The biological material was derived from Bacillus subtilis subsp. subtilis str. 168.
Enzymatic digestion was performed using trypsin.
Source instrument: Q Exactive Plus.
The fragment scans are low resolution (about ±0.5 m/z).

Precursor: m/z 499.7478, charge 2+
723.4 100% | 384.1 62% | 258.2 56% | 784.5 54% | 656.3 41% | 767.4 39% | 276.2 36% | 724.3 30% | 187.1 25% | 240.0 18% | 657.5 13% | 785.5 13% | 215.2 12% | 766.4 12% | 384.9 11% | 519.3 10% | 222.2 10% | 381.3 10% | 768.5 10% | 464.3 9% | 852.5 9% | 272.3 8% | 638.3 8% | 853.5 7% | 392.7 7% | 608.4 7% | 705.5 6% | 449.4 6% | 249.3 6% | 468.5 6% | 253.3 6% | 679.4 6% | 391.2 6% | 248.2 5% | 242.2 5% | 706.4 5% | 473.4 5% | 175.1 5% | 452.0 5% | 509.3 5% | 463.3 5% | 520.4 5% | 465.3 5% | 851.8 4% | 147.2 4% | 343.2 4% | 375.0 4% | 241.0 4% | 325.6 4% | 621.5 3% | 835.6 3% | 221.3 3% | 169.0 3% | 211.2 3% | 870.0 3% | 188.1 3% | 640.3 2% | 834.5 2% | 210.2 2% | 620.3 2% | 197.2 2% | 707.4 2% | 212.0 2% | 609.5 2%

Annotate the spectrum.
y1+ 147.2
y2+ 276.2
y3+ 391.2
y4+ 519.3
y5+ 656.3
y6+ 784.5
b2+ 215.2
b3+ 343.2
b5+ 608.4
b6+ 723.4
b7+ 852.5
y2-H2O+ 258.2
y5-H2O+ 638.3
y6-H2O+ 766.4
y6-NH3+ 767.4
b2-H2O+ 197.2
b4-NH3+ 463.3
b6-H2O+ 705.5
b7-H2O+ 834.5
a2+ 187.1
y4+ isotope 520.4
b5+ isotope 609.5
y5+ isotope 657.5
b6+ isotope 724.3
y6-NH3+ isotope 768.5
y6+ isotope 785.5

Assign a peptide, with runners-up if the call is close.
TIQHQDEK
Match confidence: 99%
Other candidates: n/a